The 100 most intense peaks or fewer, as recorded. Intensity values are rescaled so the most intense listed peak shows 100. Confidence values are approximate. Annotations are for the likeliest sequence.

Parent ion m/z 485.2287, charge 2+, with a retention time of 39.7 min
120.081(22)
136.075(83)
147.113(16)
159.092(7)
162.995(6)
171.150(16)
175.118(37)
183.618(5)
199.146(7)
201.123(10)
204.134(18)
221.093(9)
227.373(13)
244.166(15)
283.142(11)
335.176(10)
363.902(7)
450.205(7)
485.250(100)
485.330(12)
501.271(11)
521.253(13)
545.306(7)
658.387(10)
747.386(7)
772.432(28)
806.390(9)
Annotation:
ion	m/z
immonium Y	136.075
y1	147.113
immonium W	159.092
y2	204.134
b2	221.093
y3	335.176
y4	521.253
y7	806.390
ID: YGEVWMGK (0.99)
Molecular formula: C45H64N10O12S
Bond coverage: 6 of 7
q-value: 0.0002
Residues the ladder does not order: E3-V4

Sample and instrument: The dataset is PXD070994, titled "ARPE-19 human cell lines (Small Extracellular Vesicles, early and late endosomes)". organism=Homo sapiens. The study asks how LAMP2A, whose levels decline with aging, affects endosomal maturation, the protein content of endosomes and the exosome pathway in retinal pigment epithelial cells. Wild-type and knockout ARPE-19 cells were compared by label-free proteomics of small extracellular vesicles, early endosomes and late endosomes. Conditions of this sample: strain: ARPE-19; material: late endosomes; genotype: wild type. The proteins had been digested by trypsin. MS/MS acquired on Q Exactive HF.